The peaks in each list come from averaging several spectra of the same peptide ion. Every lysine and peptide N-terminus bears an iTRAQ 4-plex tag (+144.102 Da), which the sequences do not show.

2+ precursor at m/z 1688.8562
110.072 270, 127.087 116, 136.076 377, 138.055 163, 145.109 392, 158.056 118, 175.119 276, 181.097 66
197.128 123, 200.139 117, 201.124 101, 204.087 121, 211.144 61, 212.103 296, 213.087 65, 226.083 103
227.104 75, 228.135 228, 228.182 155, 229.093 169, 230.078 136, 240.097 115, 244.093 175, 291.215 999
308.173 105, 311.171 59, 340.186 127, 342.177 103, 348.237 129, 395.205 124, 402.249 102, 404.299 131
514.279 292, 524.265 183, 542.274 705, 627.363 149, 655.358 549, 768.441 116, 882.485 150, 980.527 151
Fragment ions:
mz,ion
291.215,y_1 +K
980.527,y_7
308.173,b_1 +Y
395.205,b_2 +S
542.274,b_3 +F
655.358,b_4 +L
768.441,b_5 +L
882.485,b_6 +N
524.265,b_3-H2O
514.279,a_3
627.363,a_4
200.139,int LN-CO
201.124,int LS
212.103,int NP
226.083,int EN-H2O
228.135,int LN
229.093,int NN
244.093,int EN
136.076,immonium Y
145.109,cleaved tag
Likeliest peptide: YSFLLNPNNQQTSENEFILNFLSNNK, 0.90
Chemical formula: C146[13C]6H230N38[15N]2O47
Theoretical neutral mass: 3375.6979 Da
Order not shown by the fragments: P7-L19, N20-N25

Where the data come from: The material is from Plasmodium falciparum. Spectra were acquired by HCD fragmentation.